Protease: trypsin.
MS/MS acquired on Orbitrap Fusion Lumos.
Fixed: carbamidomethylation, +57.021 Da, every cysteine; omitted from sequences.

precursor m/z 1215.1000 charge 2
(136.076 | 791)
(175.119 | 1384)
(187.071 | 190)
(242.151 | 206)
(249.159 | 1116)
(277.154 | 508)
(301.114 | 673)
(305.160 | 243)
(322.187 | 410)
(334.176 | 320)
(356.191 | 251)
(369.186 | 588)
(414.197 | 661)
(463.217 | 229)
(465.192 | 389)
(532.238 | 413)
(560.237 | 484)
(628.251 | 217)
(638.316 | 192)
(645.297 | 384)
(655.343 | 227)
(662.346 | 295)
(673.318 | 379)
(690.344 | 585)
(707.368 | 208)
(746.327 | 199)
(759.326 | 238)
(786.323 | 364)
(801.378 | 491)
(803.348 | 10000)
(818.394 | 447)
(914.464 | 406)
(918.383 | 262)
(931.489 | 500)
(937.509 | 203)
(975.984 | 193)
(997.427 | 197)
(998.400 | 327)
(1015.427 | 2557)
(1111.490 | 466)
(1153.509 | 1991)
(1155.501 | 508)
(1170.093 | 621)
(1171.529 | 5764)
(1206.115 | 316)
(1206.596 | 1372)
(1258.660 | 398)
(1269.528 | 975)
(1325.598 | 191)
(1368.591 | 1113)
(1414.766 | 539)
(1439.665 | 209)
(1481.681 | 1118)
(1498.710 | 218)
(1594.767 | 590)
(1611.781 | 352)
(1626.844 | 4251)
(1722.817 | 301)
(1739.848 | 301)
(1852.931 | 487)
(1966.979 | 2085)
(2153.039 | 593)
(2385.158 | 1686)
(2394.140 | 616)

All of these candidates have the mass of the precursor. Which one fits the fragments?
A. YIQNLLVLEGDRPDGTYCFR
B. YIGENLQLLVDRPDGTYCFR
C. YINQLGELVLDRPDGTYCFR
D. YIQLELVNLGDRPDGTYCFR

B, i.e. YIGENLQLLVDRPDGTYCFR. b and y ions with a match: 12 for A, 22 for B, 16 for C and 12 for D.

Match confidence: firm
What each peak is: Y immonium at 136.08, y1 at 175.12, int(GE) at 187.07, int(LQ) at 242.15, a2 at 249.16, b2 at 277.15, int(GEN) at 301.11, y2-NH3 at 305.16, y2 at 322.19, b3 at 334.18, int(NLQ) at 356.19, int(DRP) at 369.19, int(IGEN) at 414.20, b4 at 463.22, y3-NH3 at 465.19, b5-NH3 at 560.24, y4-NH3 at 628.25, a6 at 662.35, b6-NH3 at 673.32, b6 at 690.34, y5 at 746.33, y6-NH3 at 786.32, b7-NH3 at 801.38, y6 at 803.35, b7 at 818.39, b8-NH3 at 914.46, y7 at 918.38, b8 at 931.49, y8-NH3 at 998.40, y8 at 1015.43, y9-H2O at 1153.51, y9 at 1171.53, b11 at 1258.66, y10-NH3 at 1269.53, y11-NH3 at 1368.59, b12 at 1414.77, y12-NH3 at 1481.68, y12 at 1498.71, y13-NH3 at 1594.77, y13 at 1611.78, b14 at 1626.84, y14-NH3 at 1722.82, y14 at 1739.85, y15 at 1852.93, y16 at 1966.98, y18 at 2153.04